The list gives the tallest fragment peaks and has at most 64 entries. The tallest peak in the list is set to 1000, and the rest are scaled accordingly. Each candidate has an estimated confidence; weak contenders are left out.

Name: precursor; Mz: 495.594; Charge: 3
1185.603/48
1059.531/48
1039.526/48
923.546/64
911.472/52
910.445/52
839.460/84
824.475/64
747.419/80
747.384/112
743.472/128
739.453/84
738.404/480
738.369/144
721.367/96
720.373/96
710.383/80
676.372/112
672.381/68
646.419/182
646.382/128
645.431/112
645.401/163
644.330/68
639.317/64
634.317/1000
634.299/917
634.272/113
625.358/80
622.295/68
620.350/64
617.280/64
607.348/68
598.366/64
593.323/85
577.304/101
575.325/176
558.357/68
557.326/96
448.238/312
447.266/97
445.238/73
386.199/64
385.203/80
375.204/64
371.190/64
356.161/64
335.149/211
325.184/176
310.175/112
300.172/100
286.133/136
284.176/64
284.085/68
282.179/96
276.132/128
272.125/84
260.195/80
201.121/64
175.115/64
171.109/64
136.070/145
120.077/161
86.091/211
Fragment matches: 335.149 y2, 448.238 y3, 634.299 y5, 747.384 y6, 910.445 y7, 201.121 b2, 447.266 b4, 575.325 b5, 738.369 b6, 617.280 y5-NH3, 634.317 y10-NH3^2+, 282.179 b3-H2O, 720.373 b6-H2O, 721.367 b6-NH3, 710.383 a6, 375.204 VFQ internal
Rank 1: VTVFQYIGELC(cam)R (99%)
Calculated monoisotopic mass: 1483.7493 Da; Intensity explained: 43%; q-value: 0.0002

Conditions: Material from Homo sapiens was analysed. Sample conditions: strain: 414C2 induced pluripotent stem cell line; material: cells. Protease used: trypsin. Measurements were performed with TripleTOF 5600 as the instrument.